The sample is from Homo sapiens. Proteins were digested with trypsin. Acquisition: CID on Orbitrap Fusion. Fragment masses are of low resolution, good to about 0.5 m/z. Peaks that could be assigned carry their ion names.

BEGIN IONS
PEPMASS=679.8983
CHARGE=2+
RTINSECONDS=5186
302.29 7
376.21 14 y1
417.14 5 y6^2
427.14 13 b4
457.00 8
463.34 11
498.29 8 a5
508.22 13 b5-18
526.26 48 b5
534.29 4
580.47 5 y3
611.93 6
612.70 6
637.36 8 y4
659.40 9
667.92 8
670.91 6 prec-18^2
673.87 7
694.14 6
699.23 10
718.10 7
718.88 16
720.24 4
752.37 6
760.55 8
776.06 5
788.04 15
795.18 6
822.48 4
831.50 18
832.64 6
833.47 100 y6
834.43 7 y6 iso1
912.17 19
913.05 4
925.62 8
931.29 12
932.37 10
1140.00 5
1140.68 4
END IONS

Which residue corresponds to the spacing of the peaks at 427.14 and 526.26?
The match is valine (V): gap 99.12, residue mass 99.07.

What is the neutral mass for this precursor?
1357.782 Da [(m/z − 1.00728) × 2].

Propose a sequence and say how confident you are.
TPVEVPVGGFK(tmt) (confidence 99%)

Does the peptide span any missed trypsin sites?
It has none.

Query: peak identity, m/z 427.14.
m/z 427.14 is due to b4, that is, the first 4 residues (TPVE), charge 1+.

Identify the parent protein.
Plectin (PLEC, Q15149), residues 3374 to 3384.

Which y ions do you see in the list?
y1, y3, y4 and y6.